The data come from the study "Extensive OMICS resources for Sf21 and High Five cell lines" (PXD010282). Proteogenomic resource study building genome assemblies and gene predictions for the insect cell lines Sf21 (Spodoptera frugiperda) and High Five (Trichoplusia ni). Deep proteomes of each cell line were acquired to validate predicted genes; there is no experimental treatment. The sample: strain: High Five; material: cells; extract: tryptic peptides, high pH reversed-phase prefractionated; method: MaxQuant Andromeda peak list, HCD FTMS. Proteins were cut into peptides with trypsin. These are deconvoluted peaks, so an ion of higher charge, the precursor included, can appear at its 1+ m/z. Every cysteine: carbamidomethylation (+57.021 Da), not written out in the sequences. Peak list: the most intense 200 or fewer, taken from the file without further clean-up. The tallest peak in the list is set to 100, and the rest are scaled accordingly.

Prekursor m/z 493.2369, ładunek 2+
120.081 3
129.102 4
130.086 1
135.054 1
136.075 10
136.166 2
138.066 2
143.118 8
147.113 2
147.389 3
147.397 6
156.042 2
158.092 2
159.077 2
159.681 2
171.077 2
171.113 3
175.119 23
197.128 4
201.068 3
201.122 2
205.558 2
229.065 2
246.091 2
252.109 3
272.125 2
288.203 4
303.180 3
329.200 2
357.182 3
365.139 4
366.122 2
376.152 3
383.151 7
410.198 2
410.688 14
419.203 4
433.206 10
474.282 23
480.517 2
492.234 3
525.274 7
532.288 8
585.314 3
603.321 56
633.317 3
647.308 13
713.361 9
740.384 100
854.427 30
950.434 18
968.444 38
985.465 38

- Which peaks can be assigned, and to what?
  175.119,y1
288.203,y2
474.282,y3
603.321,y4
740.384,y5
854.427,y6
246.091,b2
383.151,b3
158.092,y1-NH3
585.314,y4-H2O
419.203,y6-NH3++
229.065,b2-NH3
365.139,b3-H2O
366.122,b3-NH3
985.465,precursor
252.109,internal-NH

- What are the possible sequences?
  1. MNHEWIR (confidence 0.99)

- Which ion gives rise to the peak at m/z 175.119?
  That's y1 at m/z 175.119, in other words the last residue (R), charge 1+.